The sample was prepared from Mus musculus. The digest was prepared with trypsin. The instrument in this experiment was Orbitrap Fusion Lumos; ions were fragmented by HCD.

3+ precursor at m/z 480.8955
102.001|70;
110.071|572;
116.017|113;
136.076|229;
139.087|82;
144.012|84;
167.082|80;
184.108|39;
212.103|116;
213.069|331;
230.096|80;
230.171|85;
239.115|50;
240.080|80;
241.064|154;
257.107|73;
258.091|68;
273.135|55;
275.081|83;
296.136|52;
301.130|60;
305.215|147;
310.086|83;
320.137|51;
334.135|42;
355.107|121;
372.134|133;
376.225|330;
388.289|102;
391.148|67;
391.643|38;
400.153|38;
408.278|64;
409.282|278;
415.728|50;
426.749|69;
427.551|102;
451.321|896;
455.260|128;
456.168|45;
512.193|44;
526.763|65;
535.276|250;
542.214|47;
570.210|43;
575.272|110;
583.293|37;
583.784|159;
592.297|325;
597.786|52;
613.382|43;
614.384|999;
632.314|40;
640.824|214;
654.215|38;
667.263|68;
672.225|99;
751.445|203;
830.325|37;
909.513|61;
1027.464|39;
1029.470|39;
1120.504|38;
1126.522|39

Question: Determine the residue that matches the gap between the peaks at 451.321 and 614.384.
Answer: They sit 163.063 apart, and that matches tyrosine (Y) (residue mass 163.063).

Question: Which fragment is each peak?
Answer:
* 110.071 = imm(H)
* 136.076 = imm(Y)
* 184.108 = int(PN-CO)
* 212.103 = int(PN)
* 230.096 = a2
* 239.115 = int(TH)
* 240.080 = b2-H2O
* 258.091 = b2
* 273.135 = int(HY-CO)
* 275.081 = int(NC[Carbamidomethyl])
* 296.136 = int(GTH)
* 301.130 = int(HY)
* 305.215 = intact tag
* 355.107 = b3-NH3
* 372.134 = b3
* 376.225 = y3++
* 426.749 = y4++
* 427.551 = y8+++
* 451.321 = y1
* 455.260 = y5++
* 456.168 = int(C[Carbamidomethyl]GTH)
* 526.763 = y6-NH3++
* 535.276 = y6++
* 583.293 = y7-H2O++
* 583.784 = y7-NH3++
* 592.297 = y7++
* 614.384 = y2
* 632.314 = y8-NH3++
* 640.824 = y8++
* 667.263 = int(PNC[Carbamidomethyl]GTH)
* 672.225 = b6-H2O
* 751.445 = y3
* 909.513 = y5

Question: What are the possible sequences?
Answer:
  C[Carbamidomethyl]PNC[Carbamidomethyl]GTHYK[TMTpro]	secure, 99%